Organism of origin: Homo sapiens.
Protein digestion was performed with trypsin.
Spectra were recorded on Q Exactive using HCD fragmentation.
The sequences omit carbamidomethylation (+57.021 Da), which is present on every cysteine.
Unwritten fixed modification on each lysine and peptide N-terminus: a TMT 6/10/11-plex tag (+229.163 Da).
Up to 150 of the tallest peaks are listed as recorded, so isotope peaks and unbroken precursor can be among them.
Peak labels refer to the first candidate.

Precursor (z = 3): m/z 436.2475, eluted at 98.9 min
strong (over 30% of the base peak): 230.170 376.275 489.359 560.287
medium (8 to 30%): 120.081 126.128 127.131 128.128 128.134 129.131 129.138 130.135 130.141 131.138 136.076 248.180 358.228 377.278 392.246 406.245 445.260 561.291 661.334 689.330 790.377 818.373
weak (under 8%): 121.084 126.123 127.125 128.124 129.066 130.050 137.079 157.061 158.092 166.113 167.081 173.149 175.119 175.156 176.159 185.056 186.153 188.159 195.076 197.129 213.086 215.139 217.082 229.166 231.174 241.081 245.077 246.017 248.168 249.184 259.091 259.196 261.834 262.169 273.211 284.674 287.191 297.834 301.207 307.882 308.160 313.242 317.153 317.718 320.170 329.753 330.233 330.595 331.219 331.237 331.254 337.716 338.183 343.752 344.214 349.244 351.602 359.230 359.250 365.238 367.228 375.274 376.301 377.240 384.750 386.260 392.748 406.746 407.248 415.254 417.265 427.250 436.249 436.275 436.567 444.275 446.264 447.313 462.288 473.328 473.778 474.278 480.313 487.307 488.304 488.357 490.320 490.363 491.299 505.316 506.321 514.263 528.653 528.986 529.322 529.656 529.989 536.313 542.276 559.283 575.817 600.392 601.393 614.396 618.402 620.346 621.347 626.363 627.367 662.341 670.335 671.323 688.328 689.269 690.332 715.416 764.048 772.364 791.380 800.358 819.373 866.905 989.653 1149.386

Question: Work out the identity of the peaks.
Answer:
y1 376.275
y2 489.359
y3 618.402
b1 287.191
b2 358.228
b3 445.260
b4 560.287
b5 689.330
b6 818.373
y1-17 359.250
y3-18 600.392
b3-18 427.250
b4-18 542.276
b5-18 671.323
b6-18 800.358
a1 259.196
a2 330.233
a3 417.265
a5 661.334
a6 790.377
precursor^3+ 436.249
int DE-28 217.082
int EE-18 241.081
int DE 245.077
int EE 259.091
tag ion 230.170
tag reporter 126.123
tag reporter 126.128
tag reporter 127.125
tag reporter 127.131
tag reporter 128.124
tag reporter 128.128
tag reporter 128.134
tag reporter 129.131
tag reporter 129.138
tag reporter 130.135
tag reporter 130.141
tag reporter 131.138
tag ion 13C 231.174
a2 13C 331.237
b2 13C 359.230
y1 13C 377.278
b3 13C 446.264
y2 13C 490.363
b4 13C 561.291
y3-18 13C 601.393
a5 13C 662.341
b5 13C 690.332
a6 13C 791.380
b6 13C 819.373

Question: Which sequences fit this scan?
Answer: GASDEEIK, very high

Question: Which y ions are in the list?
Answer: y1, y2 and y3.